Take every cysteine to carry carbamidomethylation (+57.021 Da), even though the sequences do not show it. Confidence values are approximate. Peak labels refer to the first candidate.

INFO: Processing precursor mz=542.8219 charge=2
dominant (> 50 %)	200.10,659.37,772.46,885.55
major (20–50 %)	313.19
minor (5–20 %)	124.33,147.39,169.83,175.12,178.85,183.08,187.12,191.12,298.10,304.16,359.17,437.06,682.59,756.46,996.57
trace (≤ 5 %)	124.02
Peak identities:
y6+ 772.46
y7+ 885.55
b2+ 200.10
y5+ 659.37
b3+ 313.19
b2-NH3+ 183.08
y2+ 304.16
y8-NH3+ 996.57
y1+ 175.12
Proposed sequence: AQLLLLEER
Assignment confidence: 0.99
Modified residues: none | Elemental formula: C48H85N13O15 | Precursor error: +0.4 ppm | Explained intensity: 82% | Bonds covered: 5 of 8 | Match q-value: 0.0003 | Observed mass: 1083.629 Da | Residues whose order the peaks leave open: A1-Q2, L5-E7

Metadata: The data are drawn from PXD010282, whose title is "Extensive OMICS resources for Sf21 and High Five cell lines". The study covers Spodoptera frugiperda and Trichoplusia ni. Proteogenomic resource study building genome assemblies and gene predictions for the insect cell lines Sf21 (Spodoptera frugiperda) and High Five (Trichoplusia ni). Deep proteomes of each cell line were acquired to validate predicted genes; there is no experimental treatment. Recorded for this sample: strain: High Five; material: cells; extract: tryptic peptides, high pH reversed-phase prefractionated; method: MaxQuant Andromeda peak list, HCD FTMS. Enzymatic digestion was performed using trypsin. Note that fragments of known charge are reported as if singly charged.